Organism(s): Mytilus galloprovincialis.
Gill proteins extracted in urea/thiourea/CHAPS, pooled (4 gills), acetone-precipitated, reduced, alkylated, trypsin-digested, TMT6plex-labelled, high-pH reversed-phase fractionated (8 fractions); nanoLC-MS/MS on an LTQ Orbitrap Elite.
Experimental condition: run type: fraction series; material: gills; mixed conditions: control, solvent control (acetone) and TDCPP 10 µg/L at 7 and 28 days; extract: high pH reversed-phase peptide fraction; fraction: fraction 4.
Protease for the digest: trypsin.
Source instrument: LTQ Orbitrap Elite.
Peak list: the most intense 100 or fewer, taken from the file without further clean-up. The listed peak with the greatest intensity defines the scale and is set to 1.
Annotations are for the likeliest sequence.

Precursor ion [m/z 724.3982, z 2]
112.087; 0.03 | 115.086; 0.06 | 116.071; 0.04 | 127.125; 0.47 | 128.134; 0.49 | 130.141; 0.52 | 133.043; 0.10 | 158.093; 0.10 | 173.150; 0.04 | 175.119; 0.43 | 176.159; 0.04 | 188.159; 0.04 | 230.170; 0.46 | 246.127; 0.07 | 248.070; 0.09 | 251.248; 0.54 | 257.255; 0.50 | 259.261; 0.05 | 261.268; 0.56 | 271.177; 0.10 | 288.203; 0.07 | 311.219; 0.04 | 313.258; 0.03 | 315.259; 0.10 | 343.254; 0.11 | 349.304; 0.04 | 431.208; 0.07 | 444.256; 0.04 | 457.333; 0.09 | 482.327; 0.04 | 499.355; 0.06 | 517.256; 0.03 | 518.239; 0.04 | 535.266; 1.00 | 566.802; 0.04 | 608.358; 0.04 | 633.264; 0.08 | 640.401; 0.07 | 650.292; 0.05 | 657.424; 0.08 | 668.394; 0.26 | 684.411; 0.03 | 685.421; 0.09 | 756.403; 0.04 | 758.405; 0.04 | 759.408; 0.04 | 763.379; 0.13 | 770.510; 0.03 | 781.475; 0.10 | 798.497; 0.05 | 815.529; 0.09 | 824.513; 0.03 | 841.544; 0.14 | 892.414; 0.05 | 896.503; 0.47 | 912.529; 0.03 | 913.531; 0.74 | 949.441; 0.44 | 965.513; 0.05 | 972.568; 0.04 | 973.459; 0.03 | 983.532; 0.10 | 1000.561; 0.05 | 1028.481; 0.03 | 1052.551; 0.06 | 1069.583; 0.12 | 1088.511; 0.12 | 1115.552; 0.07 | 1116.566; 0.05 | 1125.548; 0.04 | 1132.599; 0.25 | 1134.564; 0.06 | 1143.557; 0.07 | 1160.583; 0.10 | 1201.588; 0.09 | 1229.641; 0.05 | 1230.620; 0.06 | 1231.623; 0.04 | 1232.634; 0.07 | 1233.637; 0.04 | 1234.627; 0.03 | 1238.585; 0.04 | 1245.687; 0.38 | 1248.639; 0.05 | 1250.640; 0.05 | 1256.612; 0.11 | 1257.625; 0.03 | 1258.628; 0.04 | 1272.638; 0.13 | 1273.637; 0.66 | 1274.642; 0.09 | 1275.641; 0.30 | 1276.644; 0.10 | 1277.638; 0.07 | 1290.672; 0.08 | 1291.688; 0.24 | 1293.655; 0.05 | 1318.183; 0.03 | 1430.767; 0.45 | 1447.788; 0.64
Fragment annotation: 112.087 [immonium R-NH3], 127.125 [reporter ion], 128.134 [reporter ion], 130.141 [reporter ion], 133.043 [immonium C(cam)], 158.093 [y1-NH3], 175.119 [y1], 230.170 [tag ion], 271.177 [y2-NH3], 288.203 [y2], 315.259 [a1], 343.254 [b1], 431.208 [y3-NH3], 482.327 [b2-NH3], 499.355 [b2], 517.256 [y4-H2O], 518.239 [y4-NH3], 535.266 [y4], 633.264 [y5-NH3], 650.292 [y5], 657.424 [a4], 668.394 [b4-NH3], 685.421 [b4], 763.379 [y6], 770.510 [a5], 781.475 [b5-NH3], 798.497 [b5], 892.414 [y7], 896.503 [b6-NH3], 913.531 [b6], 949.441 [y8], 972.568 [a7], 983.532 [b7-NH3], 1000.561 [b7], 1088.511 [y9-NH3], 1132.599 [a8], 1143.557 [b8-NH3], 1160.583 [b8], 1447.788 [precursor]
Likeliest peptide: [TMT6plex]-LRGEIDSC[Carbamidomethyl]LR
Chance of being right: 99%
Elemental formula: C57[13C]4H107N18[15N]O19S | Theoretical neutral mass: 1446.7816 Da | Cleavages seen: 9 of 9 | Protein: Tektin (MGAL_10B037938, A0A8B6HQ37) | Taxon: Mytilus galloprovincialis | Observed mass: 1446.782 Da